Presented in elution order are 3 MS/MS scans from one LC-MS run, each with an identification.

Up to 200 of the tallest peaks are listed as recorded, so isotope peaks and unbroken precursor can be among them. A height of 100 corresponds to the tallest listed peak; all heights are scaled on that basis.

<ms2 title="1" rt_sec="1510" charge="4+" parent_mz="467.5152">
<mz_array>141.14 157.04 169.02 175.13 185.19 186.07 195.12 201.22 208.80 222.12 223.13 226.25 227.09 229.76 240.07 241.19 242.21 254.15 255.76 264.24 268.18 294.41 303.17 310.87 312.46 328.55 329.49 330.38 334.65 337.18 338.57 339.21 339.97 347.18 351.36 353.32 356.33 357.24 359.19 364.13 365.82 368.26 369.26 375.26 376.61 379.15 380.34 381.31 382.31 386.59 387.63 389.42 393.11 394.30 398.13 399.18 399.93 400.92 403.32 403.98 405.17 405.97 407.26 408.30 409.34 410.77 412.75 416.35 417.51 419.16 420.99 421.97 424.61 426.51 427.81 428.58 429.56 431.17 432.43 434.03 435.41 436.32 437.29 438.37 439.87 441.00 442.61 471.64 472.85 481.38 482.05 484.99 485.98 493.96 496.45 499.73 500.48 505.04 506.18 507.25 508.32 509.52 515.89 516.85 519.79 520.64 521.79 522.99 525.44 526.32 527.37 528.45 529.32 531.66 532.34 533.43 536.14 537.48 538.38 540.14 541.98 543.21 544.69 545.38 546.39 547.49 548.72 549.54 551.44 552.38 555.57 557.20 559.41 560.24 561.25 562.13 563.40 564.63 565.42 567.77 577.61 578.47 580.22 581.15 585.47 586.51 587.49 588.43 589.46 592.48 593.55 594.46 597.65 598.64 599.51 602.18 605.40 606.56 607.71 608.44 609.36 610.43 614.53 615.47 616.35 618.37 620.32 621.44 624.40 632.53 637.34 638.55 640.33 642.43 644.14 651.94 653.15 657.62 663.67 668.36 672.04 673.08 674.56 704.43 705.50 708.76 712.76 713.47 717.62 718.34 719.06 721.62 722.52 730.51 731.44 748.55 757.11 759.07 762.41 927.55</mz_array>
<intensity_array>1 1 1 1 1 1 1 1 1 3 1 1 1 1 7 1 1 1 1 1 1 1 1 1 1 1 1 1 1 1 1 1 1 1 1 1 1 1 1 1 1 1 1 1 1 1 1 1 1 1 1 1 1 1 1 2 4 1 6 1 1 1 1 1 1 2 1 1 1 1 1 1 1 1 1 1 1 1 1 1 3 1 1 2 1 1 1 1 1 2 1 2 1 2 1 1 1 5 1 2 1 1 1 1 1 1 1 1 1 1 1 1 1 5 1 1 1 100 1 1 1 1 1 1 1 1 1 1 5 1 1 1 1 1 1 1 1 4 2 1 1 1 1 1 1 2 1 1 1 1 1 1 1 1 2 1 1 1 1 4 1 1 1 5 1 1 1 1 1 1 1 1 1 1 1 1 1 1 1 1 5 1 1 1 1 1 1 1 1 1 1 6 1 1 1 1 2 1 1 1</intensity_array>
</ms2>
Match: EKPAVLKDQQGQELKR (99%)
PTMs: none; Bonds covered: 6 of 15; Measured neutral mass: 1866.032 Da; Order not fixed by the main ion series: E1-K2, D8-R16
Labelled peaks:
| m/z | ion |
|---|---|
| 537.48 | y14+++ |
| 240.07 | b2-H2O+ |
| 721.62 | y12++ |
| 551.44 | y9++ |
| 672.04 | y11++ |
| 615.47 | y10++ |
| 757.11 | y13++ |
| 507.25 | b5-H2O+ |
| 508.32 | b5-H2O+ isotope |

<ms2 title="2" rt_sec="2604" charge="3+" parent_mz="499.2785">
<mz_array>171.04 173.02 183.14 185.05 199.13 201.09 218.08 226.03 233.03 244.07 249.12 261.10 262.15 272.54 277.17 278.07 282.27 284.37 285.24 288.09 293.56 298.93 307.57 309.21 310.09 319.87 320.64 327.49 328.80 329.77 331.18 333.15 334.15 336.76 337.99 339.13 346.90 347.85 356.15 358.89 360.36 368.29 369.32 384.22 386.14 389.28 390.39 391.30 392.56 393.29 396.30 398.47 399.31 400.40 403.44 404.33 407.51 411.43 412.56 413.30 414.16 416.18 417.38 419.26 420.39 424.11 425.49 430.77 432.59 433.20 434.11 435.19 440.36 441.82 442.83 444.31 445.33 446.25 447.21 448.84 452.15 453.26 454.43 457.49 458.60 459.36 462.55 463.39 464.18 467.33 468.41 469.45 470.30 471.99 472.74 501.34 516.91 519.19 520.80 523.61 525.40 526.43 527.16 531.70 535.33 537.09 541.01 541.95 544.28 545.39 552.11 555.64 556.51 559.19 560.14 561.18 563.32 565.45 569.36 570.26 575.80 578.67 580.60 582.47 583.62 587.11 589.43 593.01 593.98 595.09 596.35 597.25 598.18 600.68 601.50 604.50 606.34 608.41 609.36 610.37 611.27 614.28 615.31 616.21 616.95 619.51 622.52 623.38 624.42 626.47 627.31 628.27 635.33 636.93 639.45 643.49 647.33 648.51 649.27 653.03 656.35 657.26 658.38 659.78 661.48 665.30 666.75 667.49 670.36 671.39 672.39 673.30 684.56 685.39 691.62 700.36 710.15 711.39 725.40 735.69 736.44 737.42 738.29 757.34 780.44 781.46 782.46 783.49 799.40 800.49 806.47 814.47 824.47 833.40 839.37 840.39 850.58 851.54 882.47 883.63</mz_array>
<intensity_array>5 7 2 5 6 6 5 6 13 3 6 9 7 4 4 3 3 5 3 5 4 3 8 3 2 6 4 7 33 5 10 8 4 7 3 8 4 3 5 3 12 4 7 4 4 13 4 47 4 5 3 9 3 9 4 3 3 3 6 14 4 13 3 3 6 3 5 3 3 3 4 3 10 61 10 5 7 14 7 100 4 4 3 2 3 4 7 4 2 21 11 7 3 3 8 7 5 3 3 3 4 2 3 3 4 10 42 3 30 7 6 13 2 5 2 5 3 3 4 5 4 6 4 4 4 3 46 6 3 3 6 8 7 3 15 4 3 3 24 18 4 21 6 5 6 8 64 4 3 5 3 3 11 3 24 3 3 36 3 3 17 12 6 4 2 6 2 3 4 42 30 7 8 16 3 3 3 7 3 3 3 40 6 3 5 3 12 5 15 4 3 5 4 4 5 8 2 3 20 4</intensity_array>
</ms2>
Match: SLTNPTPIQQQLR (99%)
PTMs: none; Bonds covered: 4 of 12; Measured neutral mass: 1494.814 Da; Order not fixed by the main ion series: S1-L2, T3-T6, P7-I8, Q10-R13
Labelled peaks:
| m/z | ion |
|---|---|
| 441.82 | y7++ |
| 541.01 | y9++ or b10++ |
| 648.51 | y11++ |
| 672.39 | y5+ |
| 544.28 | y4+ |
| 639.45 | y11-H2O++ |
| 614.28 | b6+ |
| 882.47 | y7+ |
| 416.18 | y3+ or b4+ |
| 545.39 | y4+ isotope |
| 673.30 | y5+ isotope |
| 201.09 | b2+ |
| 615.31 | b6+ isotope |
| 883.63 | y7+ isotope |

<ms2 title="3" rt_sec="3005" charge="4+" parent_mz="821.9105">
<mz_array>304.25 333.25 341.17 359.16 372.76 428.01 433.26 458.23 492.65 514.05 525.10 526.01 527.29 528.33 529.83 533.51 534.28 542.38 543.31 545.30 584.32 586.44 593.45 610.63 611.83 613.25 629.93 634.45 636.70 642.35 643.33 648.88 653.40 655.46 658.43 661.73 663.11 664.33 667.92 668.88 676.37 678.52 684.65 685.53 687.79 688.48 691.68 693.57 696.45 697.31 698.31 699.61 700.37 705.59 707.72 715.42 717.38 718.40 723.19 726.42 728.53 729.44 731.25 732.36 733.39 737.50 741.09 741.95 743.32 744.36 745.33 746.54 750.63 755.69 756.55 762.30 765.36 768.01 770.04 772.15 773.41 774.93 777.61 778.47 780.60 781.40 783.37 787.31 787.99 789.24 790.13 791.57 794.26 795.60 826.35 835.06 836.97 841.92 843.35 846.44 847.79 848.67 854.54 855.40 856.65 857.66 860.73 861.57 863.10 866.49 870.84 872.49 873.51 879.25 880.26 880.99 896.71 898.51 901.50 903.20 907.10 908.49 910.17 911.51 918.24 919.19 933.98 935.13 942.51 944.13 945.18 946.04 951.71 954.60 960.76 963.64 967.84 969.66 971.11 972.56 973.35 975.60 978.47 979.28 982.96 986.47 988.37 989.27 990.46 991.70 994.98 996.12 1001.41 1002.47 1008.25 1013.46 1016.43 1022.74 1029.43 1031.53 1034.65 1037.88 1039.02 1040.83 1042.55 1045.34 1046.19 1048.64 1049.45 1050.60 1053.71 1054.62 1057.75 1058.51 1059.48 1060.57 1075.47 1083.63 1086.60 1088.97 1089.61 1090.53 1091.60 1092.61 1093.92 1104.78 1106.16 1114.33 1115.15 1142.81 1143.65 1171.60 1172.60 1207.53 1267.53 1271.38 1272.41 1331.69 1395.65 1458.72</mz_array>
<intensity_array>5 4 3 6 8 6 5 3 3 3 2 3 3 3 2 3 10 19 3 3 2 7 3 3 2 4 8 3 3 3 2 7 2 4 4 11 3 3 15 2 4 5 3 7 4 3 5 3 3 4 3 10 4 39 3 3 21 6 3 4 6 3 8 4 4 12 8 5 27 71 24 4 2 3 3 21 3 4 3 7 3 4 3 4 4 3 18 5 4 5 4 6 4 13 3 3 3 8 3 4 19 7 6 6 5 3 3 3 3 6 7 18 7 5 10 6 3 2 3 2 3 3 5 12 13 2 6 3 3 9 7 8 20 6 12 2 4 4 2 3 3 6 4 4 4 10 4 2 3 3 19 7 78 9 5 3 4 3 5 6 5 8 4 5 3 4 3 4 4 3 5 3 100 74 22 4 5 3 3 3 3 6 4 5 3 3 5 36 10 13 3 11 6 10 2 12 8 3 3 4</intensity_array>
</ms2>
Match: NRKPSLC(+57.02)QVPSTSSTDGAGGLLGEQPLTEER (99%)
PTMs: carbamidomethylation on C7; Bonds covered: 12 of 30; Measured neutral mass: 3283.613 Da; Order not fixed by the main ion series: N1-L6, C7-V9, P10-A18, P26-L27, E30-R31
Labelled peaks:
| m/z | ion |
|---|---|
| 1057.75 | b21++ or y30+++ |
| 1001.41 | y8+ |
| 744.36 | y6+ |
| 705.59 | b21+++ |
| 1114.33 | b22++ |
| 743.32 | b22+++ |
| 745.33 | y6+ isotope |
| 762.30 | b23+++ |
| 951.71 | b28+++ |
| 542.38 | b9++ |
| 847.79 | b25+++ |
| 872.49 | y7+ |
| 667.92 | b20+++ |
| 1142.81 | b23++ |
| 1271.38 | b25++ |
| 1171.60 | y10+ |
| 534.28 | y4+ |
| 880.26 | b16++ or b26+++ |
| 1207.53 | b24++ |
| 944.13 | b18++ |
| 1002.47 | y8+ isotope |
| 372.76 | y6++ |
| 873.51 | y7+ isotope |
| 1172.60 | y10+ isotope |
| 304.25 | y2+ |
| 433.26 | y3+ |
| 696.45 | b6+ |
| 1083.63 | b9+ |

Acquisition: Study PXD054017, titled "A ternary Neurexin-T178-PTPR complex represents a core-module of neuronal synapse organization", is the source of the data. Organisms in this study: Mus musculus and Rattus norvegicus. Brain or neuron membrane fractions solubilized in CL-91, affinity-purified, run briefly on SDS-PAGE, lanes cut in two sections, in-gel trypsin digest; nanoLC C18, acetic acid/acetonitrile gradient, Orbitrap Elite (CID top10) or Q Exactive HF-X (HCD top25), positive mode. Experimental condition: material: brain membrane fraction; genotype: NRX3 knockout; treatment: affinity purification with anti-NRX3; method: Orbitrap Elite, CID top10. enzyme=trypsin. Acquired with CID fragmentation. Fragment m/z values are accurate only to about 0.5.